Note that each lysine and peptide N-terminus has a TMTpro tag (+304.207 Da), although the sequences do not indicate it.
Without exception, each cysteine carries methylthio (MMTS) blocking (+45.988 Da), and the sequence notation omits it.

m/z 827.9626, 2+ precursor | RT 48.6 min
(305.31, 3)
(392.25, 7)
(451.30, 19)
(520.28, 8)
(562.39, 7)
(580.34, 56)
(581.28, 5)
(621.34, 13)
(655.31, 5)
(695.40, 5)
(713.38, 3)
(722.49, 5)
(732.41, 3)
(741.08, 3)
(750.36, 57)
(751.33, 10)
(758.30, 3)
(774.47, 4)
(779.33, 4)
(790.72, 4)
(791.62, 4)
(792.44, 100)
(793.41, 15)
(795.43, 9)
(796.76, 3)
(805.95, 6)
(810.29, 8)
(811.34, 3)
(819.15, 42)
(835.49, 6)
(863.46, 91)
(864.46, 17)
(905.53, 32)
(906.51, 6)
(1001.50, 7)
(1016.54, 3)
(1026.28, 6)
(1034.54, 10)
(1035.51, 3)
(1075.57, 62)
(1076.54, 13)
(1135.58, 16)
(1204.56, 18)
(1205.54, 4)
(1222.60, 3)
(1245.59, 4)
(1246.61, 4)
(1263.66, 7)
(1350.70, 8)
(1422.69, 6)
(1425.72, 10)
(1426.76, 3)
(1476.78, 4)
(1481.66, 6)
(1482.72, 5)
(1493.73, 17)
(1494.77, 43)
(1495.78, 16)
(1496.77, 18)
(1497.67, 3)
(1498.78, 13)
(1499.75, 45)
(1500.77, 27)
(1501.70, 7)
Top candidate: SQTELPDEK
Confidence in the match: firm
Modified residues: only the fixed ones
Molecular formula: C59[13C]14H121N13[15N]4O25
Calculated monoisotopic mass: 1653.9071 Da
Species: Homo sapiens
Neutral mass: 1653.911 Da
Residues the ladder does not order: none
Interpreted peaks: 392.25 [b1+] | 451.30 [y1+] | 520.28 [b2+] | 562.39 [y2-H2O+] | 580.34 [y2+] | 581.28 [y2+ isotope] | 621.34 [b3+] | 695.40 [y3+] | 732.41 [b4-H2O+] | 750.36 [b4+] | 751.33 [b4+ isotope] | 774.47 [y4-H2O+] | 792.44 [y4+] | 793.41 [y4+ isotope] | 819.15 [parent-H2O++] | 835.49 [a5+] | 863.46 [b5+] | 864.46 [b5+ isotope] | 905.53 [y5+] | 906.51 [y5+ isotope] | 1016.54 [y6-H2O+] | 1034.54 [y6+] | 1035.51 [y6+ isotope] | 1075.57 [b7+] | 1076.54 [b7+ isotope] | 1135.58 [y7+] | 1204.56 [b8+] | 1205.54 [b8+ isotope] | 1245.59 [y8-H2O+] | 1246.61 [y8-NH3+] | 1263.66 [y8+]

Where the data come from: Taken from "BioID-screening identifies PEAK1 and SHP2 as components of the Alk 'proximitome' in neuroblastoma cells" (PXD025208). Species of origin: Homo sapiens. Sample conditions: strain: neuroblastoma cell line expressing inducible ALK-BirA*; material: cells; extract: streptavidin pull-down of biotinylated proteins. For digestion, trypsin was used. Instrument used: Orbitrap Fusion Lumos. Fragmentation used: CID. MS2 resolution: low (0.5 m/z tolerance).